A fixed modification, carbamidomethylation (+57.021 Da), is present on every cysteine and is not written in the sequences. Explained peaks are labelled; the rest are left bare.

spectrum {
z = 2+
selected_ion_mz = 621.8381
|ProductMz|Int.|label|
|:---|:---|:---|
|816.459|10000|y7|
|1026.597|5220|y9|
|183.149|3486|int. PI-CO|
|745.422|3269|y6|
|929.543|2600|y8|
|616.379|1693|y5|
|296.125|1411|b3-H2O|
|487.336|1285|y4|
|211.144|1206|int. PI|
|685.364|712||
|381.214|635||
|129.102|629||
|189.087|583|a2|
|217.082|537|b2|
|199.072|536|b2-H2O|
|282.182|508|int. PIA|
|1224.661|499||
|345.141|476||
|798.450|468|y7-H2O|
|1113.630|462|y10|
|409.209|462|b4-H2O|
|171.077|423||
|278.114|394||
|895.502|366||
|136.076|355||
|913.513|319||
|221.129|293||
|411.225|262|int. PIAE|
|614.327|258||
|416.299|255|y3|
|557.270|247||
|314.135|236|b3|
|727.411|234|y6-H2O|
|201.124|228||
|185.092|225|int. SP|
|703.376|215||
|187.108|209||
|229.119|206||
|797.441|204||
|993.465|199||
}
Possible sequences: {"ESPIAEEARKL": "very high"}
Modifications: none; Monoisotopic mass: 1241.6616 Da; Explained intensity: 84%; Bond coverage: 8 of 10; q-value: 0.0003; Neutral mass: 1241.662 Da; Residues the ladder does not order: R9-L11

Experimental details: Material from Caenorhabditis elegans was analysed. Sample details: strain: syp-4::ha(ie29); gfp::cosa-1(meIs8); genotype: HA-tagged SYP-4, GFP-tagged COSA-1; material: meiotic nuclei from germline; time: young adult (48 hours after L1); medium: peptone-enriched nematode growth medium with E. coli OP50; treatment: bait: anti-HA antibody (SYP-4::HA); extract: anti-HA immunoprecipitation, in-gel digestion. The peptides come from proteins digested with chymotrypsin.